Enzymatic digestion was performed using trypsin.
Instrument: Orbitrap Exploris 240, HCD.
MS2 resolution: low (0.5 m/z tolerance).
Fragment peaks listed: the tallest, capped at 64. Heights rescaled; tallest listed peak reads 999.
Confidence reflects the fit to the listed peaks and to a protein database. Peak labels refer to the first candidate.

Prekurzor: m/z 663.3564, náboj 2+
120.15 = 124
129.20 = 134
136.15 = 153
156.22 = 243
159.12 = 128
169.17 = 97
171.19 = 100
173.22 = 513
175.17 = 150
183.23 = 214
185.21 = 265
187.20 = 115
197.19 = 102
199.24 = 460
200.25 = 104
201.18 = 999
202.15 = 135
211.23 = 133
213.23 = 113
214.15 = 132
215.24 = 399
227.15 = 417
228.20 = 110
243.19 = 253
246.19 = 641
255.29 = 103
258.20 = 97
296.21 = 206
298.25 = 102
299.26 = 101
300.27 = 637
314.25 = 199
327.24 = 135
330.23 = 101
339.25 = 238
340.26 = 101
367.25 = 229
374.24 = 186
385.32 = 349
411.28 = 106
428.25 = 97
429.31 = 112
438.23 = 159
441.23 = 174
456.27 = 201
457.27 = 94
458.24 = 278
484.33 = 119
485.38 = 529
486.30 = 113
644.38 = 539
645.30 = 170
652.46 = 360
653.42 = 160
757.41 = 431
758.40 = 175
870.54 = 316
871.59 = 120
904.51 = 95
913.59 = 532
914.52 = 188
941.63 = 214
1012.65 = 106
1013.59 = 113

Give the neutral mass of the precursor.
Evaluating 2 × (m/z − 1.00728) gives 1324.698 Da.

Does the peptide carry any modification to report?
No, there is none to report.

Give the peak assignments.
y1: 175.17
y2: 246.19
y4: 458.24
y6: 644.38
y7: 757.41
y8: 870.54
y9: 941.63
y10: 1012.65
b2: 243.19
b3: 314.25
b4: 385.32
b5: 456.27
y4-NH3: 441.23
b3-H2O: 296.21
b4-H2O: 367.25
b5-H2O: 438.23
a2: 215.24
a5: 428.25
y6 13C: 645.30
y7 13C: 758.40
y8 13C: 871.59

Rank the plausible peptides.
{"ELAAAILGEPDAR": 0.99}